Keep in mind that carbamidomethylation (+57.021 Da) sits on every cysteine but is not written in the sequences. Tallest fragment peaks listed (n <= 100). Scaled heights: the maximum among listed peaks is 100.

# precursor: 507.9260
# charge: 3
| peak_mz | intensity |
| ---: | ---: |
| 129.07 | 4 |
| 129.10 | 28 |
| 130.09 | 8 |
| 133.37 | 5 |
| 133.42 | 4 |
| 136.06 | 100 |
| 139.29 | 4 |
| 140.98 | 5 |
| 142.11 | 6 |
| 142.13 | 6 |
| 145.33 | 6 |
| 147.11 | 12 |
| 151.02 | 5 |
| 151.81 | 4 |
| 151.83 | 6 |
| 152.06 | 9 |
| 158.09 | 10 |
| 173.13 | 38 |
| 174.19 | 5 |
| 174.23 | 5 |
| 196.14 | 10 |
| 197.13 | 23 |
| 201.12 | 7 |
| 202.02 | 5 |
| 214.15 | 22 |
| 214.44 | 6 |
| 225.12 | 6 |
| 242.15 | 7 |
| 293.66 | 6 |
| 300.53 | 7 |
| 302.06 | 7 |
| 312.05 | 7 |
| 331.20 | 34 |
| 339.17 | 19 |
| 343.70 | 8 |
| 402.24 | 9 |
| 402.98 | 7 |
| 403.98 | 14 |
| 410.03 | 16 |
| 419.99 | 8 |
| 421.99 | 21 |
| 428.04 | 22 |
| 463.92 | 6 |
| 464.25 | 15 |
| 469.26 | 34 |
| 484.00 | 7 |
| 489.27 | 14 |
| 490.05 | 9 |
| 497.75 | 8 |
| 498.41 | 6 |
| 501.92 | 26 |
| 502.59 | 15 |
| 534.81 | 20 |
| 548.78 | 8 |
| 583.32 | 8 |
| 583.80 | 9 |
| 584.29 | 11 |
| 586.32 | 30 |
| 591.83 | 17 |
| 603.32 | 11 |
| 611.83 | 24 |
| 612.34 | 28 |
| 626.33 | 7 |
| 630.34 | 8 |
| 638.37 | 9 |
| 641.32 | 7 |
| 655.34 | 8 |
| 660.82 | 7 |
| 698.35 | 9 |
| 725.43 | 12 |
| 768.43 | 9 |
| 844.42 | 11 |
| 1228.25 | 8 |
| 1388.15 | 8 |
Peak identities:
y3: 331.20
y6: 586.32
y1-H2O: 129.10
p-H2O^3: 501.92
a2: 214.15
y11-H3PO4^2: 534.81
b3-NH3: 339.17
y12-H3PO4^2: 591.83
y5: 489.27
y1: 147.11
y11^2 isotope: 584.29
b6-H2O: 638.37
y4: 402.24
y11^2: 583.80
y8-H3PO4: 768.43
y7-H3PO4: 655.34
y1-NH3: 130.09
y9^2: 497.75
b2: 242.15
y6^2: 293.66
b2-NH3: 225.12
Top hit: QLNATKIS[Phospho]PSAPSK, probability 0.98
Modifications: phosphorylation on S8 | Chemical formula: C62H109N18O24P | Bonds covered: 8 of 13 | Measured neutral mass: 1520.756 Da

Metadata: Species in the dataset: Saccharomyces cerevisiae and Homo sapiens. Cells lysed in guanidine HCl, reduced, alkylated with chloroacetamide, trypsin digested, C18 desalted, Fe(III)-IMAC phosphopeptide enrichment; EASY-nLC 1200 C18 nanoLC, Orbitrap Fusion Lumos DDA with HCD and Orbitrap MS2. Conditions of this sample: extract: phosphopeptides (Fe(III)-IMAC enrichment). Instrument used: Orbitrap Fusion Lumos.